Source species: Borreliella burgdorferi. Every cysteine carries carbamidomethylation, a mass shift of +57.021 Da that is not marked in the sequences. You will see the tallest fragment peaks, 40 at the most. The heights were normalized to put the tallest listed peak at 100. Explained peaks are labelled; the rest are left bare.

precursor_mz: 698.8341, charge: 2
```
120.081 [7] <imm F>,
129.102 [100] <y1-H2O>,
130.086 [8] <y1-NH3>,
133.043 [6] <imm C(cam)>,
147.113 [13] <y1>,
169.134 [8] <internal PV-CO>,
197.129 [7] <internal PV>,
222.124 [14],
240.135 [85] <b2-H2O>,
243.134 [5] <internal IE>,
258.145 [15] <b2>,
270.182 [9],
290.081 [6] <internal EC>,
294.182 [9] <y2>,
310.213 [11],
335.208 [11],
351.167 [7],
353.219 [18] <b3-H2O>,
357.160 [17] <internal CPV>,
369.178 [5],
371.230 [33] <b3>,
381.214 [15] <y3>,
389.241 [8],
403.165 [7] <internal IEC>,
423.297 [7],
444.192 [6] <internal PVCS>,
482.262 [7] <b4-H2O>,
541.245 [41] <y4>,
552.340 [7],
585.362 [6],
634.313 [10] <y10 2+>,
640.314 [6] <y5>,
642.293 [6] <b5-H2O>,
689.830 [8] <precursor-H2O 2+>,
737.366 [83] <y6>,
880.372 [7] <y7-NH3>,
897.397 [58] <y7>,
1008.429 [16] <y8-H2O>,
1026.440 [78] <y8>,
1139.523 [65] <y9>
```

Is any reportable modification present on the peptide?
No, there is none to report.

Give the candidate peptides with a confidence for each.
EKIECPVCSFK (0.99)